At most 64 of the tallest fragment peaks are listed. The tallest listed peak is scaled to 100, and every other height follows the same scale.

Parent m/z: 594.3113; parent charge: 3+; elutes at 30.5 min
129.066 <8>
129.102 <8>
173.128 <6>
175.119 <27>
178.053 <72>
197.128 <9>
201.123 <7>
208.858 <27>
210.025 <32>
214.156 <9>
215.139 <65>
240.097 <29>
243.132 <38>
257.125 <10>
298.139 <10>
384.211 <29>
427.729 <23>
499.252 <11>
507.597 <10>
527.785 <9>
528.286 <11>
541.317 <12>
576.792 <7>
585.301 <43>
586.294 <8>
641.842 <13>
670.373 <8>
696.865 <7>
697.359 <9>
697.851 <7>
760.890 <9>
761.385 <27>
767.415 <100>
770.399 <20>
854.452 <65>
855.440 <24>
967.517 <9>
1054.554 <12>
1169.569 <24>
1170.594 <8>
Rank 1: LEQQIDSLSPETHKR
Chance of being right: 0.99
Competing matches: none
PTMs: none
Elemental formula: C75H125N23O27
Calculated mass: 1779.9115 Da
Precursor error: +0.3 ppm
Intensity explained: 67%
Cleavages seen: 10 of 14
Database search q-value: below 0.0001
Protein's organism: Amycolatopsis mediterranei
Measured neutral mass: 1779.912 Da
Stretches of unproven order: L1-E2, T12-K14
Labelled peaks: 173.128 int(SL-CO), 175.119 y1+, 201.123 int(SL), 215.139 a2+, 243.132 b2+, 257.125 int(QQ), 384.211 y6++, 427.729 y7++, 499.252 b4+, 527.785 y9++, 528.286 y9++ iso1, 541.317 y4+, 576.792 y10-NH3++, 585.301 y10++, 641.842 y11++, 670.373 y5+, 696.865 y12-H2O++, 697.359 y12-NH3++, 760.890 y13-H2O++, 761.385 y13-NH3++, 767.415 y6+, 854.452 y7+, 967.517 y8+, 1054.554 y9+, 1169.569 y10+

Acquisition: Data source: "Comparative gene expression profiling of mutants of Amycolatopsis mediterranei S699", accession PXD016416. This one is from Amycolatopsis mediterranei S699. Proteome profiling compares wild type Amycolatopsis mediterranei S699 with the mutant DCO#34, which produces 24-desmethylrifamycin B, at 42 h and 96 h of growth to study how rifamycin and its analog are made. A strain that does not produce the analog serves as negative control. Conditions of this sample: material: cells. Digestion protease: trypsin. Mass spectrometer used: Q Exactive.